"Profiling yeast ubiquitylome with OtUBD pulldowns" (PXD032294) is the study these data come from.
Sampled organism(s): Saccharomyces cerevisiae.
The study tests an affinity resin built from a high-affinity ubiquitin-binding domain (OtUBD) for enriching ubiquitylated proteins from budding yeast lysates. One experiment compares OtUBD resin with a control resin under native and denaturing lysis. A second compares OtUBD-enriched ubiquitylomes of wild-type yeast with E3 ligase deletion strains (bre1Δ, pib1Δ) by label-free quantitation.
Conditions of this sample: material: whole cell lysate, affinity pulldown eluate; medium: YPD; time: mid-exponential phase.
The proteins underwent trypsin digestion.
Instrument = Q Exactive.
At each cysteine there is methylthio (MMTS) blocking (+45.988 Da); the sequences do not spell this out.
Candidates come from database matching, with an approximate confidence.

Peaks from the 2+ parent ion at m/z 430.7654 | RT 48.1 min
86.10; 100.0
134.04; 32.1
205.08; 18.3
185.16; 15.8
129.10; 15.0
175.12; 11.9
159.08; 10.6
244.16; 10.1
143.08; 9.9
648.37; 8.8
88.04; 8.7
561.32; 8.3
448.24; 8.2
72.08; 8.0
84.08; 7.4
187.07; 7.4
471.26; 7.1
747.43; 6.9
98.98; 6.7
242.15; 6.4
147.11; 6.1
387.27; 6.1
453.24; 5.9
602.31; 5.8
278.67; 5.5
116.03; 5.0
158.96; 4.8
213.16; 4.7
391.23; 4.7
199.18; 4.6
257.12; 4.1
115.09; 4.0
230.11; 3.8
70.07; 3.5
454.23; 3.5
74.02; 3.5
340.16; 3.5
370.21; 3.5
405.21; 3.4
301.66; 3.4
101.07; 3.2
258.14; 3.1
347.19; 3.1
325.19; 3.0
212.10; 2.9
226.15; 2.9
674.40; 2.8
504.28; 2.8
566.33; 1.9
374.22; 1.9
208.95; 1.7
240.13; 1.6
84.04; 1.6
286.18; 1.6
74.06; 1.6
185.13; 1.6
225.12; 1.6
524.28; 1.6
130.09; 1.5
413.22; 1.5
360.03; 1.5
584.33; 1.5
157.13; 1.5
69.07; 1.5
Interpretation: IVEKFPK (confidence 0.98)
Formula: C42H69N9O10
Monoisotopic mass: 859.5167 Da
Precursor error: -0.6 ppm
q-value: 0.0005
From protein: ATP-dependent 6-phosphofructokinase subunit alpha (PFK1, P16861)
Neutral mass: 859.516 Da
Peak annotations:
mz,ion
70.07,immonium P
72.08,immonium V
84.04,immonium E-H2O
84.08,immonium K-NH3
86.10,immonium L/I
129.10,y1-H2O
130.09,y1-NH3
147.11,y1
185.16,a2
213.16,b2
226.15,y2-H2O
244.16,y2
374.22,y6^2
391.23,y3
405.21,internal EKF
504.28,internal VEKF
648.37,y5
747.43,y6